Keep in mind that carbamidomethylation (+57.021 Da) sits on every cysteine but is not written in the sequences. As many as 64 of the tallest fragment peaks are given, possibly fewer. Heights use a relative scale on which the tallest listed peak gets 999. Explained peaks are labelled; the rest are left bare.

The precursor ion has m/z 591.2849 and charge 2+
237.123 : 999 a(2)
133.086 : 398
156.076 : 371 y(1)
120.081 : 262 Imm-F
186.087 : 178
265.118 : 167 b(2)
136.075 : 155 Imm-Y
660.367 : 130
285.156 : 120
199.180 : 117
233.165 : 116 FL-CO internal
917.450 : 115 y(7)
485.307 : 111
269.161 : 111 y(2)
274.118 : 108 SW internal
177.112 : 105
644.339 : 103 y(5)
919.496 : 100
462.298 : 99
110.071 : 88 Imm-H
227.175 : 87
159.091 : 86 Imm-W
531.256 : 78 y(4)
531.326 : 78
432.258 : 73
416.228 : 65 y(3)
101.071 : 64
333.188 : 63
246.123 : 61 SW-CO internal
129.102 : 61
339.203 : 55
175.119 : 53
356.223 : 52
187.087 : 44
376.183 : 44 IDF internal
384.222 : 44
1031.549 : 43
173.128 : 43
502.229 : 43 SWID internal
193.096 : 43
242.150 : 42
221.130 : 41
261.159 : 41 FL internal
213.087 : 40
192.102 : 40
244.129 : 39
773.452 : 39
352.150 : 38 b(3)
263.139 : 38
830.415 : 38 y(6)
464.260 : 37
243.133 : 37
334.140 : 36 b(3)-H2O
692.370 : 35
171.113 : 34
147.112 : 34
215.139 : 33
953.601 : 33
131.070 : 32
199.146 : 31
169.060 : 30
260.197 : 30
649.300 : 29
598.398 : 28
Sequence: TYSWIDFLH
Match probability: 99%
Modified residues: none | Elemental formula: C58H76N12O15 | Calculated monoisotopic mass: 1180.5553 Da | Precursor mass error: -0.1 ppm | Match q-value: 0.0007 | Neutral mass: 1180.555 Da | Specificity: one end was not made by the enzyme

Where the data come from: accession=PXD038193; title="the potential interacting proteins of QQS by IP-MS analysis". Organism(s): Arabidopsis thaliana. Conditions of this sample: material: anthers; time: flower stage 12-15; genotype: QQS overexpression (35S:QQS-Flag); extract: anti-FLAG immunoprecipitation. The peptides result from digestion with trypsin. Instrument: LTQ; fragmentation: HCD.